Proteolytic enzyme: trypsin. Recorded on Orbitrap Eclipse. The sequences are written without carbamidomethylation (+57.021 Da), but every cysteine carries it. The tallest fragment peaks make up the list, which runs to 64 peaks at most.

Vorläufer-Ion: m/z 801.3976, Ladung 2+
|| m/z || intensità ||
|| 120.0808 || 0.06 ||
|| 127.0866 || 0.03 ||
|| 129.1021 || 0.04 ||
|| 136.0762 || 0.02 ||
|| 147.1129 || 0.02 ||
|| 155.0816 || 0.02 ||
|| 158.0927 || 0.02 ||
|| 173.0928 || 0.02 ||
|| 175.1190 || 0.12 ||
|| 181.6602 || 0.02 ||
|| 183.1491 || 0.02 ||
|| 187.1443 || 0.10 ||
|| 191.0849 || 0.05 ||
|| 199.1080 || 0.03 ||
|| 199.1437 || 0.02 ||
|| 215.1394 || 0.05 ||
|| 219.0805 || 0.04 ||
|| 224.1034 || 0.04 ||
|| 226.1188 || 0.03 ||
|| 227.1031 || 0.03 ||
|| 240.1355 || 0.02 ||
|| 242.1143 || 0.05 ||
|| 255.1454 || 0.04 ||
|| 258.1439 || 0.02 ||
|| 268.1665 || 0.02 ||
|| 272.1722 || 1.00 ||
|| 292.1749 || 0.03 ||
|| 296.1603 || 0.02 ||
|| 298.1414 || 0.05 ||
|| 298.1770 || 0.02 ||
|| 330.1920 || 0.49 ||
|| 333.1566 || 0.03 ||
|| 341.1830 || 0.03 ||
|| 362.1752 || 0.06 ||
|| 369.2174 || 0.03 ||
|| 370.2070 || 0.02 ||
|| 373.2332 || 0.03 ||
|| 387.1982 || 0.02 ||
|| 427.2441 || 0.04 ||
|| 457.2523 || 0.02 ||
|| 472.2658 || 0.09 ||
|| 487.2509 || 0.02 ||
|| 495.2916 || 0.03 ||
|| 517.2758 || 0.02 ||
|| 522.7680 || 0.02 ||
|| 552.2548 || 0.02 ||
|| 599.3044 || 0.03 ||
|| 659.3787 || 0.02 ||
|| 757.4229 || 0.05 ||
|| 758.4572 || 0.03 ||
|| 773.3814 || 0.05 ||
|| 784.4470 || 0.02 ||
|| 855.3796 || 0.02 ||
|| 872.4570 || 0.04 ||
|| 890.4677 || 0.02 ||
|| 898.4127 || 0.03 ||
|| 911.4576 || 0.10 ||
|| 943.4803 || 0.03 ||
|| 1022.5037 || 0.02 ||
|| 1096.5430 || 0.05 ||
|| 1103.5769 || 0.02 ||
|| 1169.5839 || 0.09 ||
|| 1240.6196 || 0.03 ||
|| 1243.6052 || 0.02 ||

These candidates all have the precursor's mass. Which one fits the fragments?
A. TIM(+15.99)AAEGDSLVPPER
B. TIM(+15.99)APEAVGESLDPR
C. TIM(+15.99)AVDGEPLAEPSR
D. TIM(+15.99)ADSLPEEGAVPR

Candidate B, TIM(+15.99)APEAVGESLDPR. Matching b and y ions: 5 for A, 10 for B, 6 for C and 6 for D.

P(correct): 99%
Labelled peaks: 158.0927 [y1-NH3] | 175.1190 [y1] | 187.1443 [a2] | 191.0849 [int. M(+15.99)A-CO] | 199.1080 [int. PE-CO] | 215.1394 [b2] | 219.0805 [int. M(+15.99)A] | 227.1031 [int. PE] | 255.1454 [y2-NH3] | 272.1722 [y2] | 298.1414 [int. APE] | 298.1770 [b3-CH4SO] | 362.1752 [b3] | 387.1982 [y3] | 773.3814 [y7] | 872.4570 [y8] | 943.4803 [y9] | 1169.5839 [y11] | 1240.6196 [y12]